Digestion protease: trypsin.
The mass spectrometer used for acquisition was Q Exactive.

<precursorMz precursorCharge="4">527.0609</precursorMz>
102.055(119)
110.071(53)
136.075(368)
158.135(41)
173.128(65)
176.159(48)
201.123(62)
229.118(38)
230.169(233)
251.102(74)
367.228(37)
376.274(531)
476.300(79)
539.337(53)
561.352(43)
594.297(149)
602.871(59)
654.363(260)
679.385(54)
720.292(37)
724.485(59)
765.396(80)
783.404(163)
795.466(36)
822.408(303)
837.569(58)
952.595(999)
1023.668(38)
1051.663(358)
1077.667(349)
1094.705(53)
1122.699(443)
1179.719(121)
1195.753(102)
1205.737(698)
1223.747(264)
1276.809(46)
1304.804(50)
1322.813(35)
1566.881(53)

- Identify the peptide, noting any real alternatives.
  1. (tmt)-HK(tmt)LDVATVEDYK(tmt) (confidence 99%)

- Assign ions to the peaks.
  immonium E at 102.055 | immonium H at 110.071 | immonium Y at 136.075 | internal TV-CO at 173.128 | internal TV at 201.123 | internal LD at 229.118 | intact tag at 230.169 | b1 at 367.228 | y1 at 376.274 | y2 at 539.337 | y3 at 654.363 | b2 at 724.485 | y4-H2O at 765.396 | y4 at 783.404 | b3 at 837.569 | b4 at 952.595 | a5 at 1023.668 | b5 at 1051.663 | a6 at 1094.705 | b6 at 1122.699 | a7 at 1195.753 | b7-H2O at 1205.737 | b7 at 1223.747 | b8-H2O at 1304.804 | b8 at 1322.813 | b10 at 1566.881